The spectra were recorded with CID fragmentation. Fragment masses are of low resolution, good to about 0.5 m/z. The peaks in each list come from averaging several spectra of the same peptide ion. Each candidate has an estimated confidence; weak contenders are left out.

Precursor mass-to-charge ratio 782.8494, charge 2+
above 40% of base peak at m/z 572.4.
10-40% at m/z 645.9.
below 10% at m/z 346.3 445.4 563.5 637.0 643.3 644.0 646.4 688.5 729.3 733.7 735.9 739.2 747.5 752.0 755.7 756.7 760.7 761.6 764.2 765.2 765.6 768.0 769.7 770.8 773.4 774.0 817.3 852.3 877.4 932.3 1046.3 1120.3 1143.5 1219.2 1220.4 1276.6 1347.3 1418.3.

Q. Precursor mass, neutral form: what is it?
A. In daltons, 1563.684, from (m/z − 1.00728) × 2.

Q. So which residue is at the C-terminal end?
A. Lysine, symbol K.

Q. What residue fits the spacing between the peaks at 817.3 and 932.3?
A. The observed gap, 115.0, agrees with the residue mass of aspartate (D), 115.0.

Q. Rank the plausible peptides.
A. Q[-17.0265]YFPNDEDQVGAAK (almost certain)

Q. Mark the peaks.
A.
346.3: y4
445.4: y5
572.4: y11^2+
645.9: y12^2+
817.3: y8
932.3: y9
1120.3: b9
1143.5: y11
1219.2: b10
1347.3: b12
1418.3: b13